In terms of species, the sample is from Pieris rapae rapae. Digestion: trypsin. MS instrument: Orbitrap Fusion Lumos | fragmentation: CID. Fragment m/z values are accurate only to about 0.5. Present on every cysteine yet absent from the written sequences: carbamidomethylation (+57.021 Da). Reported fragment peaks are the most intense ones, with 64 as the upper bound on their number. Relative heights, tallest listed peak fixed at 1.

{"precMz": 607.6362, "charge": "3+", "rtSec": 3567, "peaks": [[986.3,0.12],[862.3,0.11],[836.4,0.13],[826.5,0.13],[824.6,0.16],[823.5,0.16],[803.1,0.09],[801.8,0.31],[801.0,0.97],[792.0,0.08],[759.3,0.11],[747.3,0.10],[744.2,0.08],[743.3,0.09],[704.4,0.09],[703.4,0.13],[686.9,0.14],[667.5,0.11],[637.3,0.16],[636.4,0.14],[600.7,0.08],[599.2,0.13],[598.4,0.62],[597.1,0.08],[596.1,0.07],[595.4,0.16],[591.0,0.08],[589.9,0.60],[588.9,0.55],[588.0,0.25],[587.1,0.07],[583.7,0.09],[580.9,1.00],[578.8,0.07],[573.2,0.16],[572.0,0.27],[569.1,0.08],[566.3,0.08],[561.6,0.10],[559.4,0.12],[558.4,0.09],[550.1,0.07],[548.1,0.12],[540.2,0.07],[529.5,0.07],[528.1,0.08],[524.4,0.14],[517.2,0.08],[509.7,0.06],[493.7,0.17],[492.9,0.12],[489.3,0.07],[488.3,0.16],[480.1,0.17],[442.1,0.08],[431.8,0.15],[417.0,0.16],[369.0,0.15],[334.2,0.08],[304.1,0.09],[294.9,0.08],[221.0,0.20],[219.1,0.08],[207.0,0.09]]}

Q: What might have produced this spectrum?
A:
  THIPVPEGGADCVALER [0.99]

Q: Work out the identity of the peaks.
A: y11++ 588.9, b2-H2O 221.0, y12++ 637.3, y4 488.3, y7++ 431.8, y10++ 524.4, y13++ 686.9, b5 548.1, b13++ 667.5, y7 862.3, b15++ 759.3, y6 747.3, y2 304.1, y15++ 792.0, b3-H2O 334.2, y4 iso1 489.3

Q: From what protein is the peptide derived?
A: C-type lectin domain-containing protein (PIBRA_LOCUS12549, A0A9P0TWD1, Pieris brassicae), residues 142 to 158 (not unique: other genes encoding it, 1).

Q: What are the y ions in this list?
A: y2, y4, y6, y7, y10, y11, y12, y13 and y15.

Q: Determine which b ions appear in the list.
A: b5, b13 and b15.

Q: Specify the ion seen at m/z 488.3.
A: Peak m/z 488.3 -> y4: the last 4 residues (ALER), charge 1+.